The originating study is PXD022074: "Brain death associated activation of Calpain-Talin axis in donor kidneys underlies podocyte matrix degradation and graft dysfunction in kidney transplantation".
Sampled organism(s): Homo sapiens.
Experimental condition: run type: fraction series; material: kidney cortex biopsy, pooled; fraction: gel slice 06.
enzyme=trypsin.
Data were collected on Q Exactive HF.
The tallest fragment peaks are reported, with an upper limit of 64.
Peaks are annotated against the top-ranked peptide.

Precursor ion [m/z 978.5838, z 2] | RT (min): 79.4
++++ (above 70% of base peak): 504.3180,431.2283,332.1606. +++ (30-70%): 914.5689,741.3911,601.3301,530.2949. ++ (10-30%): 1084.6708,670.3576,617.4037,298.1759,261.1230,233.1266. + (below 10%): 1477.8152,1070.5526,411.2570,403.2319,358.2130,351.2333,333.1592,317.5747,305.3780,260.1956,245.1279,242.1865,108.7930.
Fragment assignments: {"504.3180": "y4", "332.1606": "b3", "431.2283": "b4", "914.5689": "y8", "530.2949": "b5", "741.3911": "b8-H2O", "601.3301": "b6", "261.1230": "b2", "1084.6708": "y10", "670.3576": "b7-H2O", "233.1266": "a2", "298.1759": "int(IPS)", "617.4037": "y5", "403.2319": "a4", "245.1279": "int(PF)", "358.2130": "int(LPF)", "242.1865": "y2-H2O", "260.1956": "y2", "411.2570": "int(IPSL)"}
Ranking:
* (+42.01)-AFAVVASALGIPSLLPFLK [0.90]
Elemental formula: C96H154N20O23 | Backbone bonds with an ion: 10 of 18 | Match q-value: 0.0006 | Species: Homo sapiens | Precursor neutral mass: 1955.153 Da